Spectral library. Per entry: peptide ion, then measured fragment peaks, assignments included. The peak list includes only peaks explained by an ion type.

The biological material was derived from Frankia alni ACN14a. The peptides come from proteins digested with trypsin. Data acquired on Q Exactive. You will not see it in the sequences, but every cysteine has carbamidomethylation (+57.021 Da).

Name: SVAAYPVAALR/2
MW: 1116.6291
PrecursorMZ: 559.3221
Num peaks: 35
86.097 12 immonium L/I
115.087 2 int AA-28
136.076 24 immonium Y
143.082 4 int AA
158.093 2 y1-17
159.113 76 a2
169.133 4 int PV-28
171.113 2 int VA
175.119 14 y1
187.108 50 b2
197.128 4 int PV
240.136 5 b3-18
242.150 2 int VAA
258.145 44 b3
261.124 4 int YP
268.166 3 int PVA
271.176 1 y2-17
288.203 2 y2
301.188 6 a4
306.146 2 int AAY
311.172 6 b4-18
313.702 18 y6(2+)
329.182 18 b4
339.205 4 int PVAA
359.239 3 y3
395.235 6 y7(2+)
413.248 1 y4-17
430.277 6 y4
452.286 2 int PVAAL
529.345 6 y5
609.375 4 y6-17
626.399 100 y6
789.462 33 y7
860.500 22 y8
931.537 40 y9
Chance of being right: 0.99

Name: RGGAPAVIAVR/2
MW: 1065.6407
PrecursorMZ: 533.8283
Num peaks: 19
86.097 95 immonium L/I
112.087 16 immonium R-17
157.109 15 y1-18
158.092 14 y1-17
175.119 100 y1
226.118 4 int GAP
257.162 22 y2-17
274.188 52 y2
305.178 4 b7(2+)
328.198 10 y3-17
361.717 9 b8(2+)
525.315 76 prec-17(2+)
609.354 19 b7
722.434 9 b8
725.468 13 y7
793.466 12 b9
864.542 11 a10
892.536 11 b10
910.547 16 y10
Chance of being right: 0.99

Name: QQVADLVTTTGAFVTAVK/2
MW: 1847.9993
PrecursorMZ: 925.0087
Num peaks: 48
129.066 15 int GA
129.102 13 y1-18
130.087 7 y1-17
147.113 17 y1
171.113 8 int VA
201.123 9 int VT
228.134 6 int QV
229.119 7 int DL
239.114 45 b2-18
240.097 64 b2-17
246.181 13 y2
257.124 63 b2
272.162 6 int VTA
286.140 52 int VAD
300.155 15 int ADL
317.218 14 y3
338.182 29 b3-18
339.166 91 b3-17
356.194 28 b3
399.222 12 int VADL
409.219 18 b4-18
410.203 37 b4-17
414.198 6 int QVAD
418.266 43 y4
427.227 6 b4
517.335 19 y5
524.247 40 b5-18
525.231 93 b5-17
542.255 9 b5
627.350 5 a6
637.331 16 b6-18
638.319 26 b6-17
655.340 13 b6
664.406 16 y6
736.400 17 b7-18
754.410 6 b7
792.462 29 y8
893.509 28 y9
916.002 27 prec-18(2+)
994.559 35 y10
1077.598 7 y11-18
1095.605 100 y11
1167.605 10 b12-18
1194.674 57 y12
1307.757 23 y13
1422.786 21 y14
1493.823 24 y15
1592.890 17 y16
Chance of being right: 0.99

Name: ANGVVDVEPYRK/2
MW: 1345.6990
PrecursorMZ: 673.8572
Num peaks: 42
129.102 24 y1-18
136.076 5 immonium Y
147.113 6 y1
157.097 7 int GV
158.093 4 a2
169.061 10 b2-17
172.072 5 int NG
186.087 33 b2
187.108 3 int VD-28
215.102 3 int VD
225.098 17 b3-18
226.083 5 b3-17
243.109 76 b3
256.167 2 int GVV
271.140 13 int NGV
303.215 2 y2
314.181 25 a4
324.167 14 b4-18
325.150 18 b4-17
342.177 26 b4
370.212 2 int NGVV
396.225 8 y6(2+)
424.223 4 b5-17
453.739 3 y7(2+)
503.272 11 y8(2+)
539.249 5 b6-17
546.302 5 y4-17
552.811 2 y9(2+)
556.275 4 b6
563.331 58 y4
581.318 9 y10(2+)
638.323 6 b7-17
664.857 4 prec-18(2+)
665.360 6 prec-18(2+)+i
692.372 33 y5
791.440 53 y6
888.466 4 y7-18
906.468 79 y7
987.534 4 y8-18
1005.536 100 y8
1104.609 7 y9
1161.630 17 y10
Chance of being right: 0.98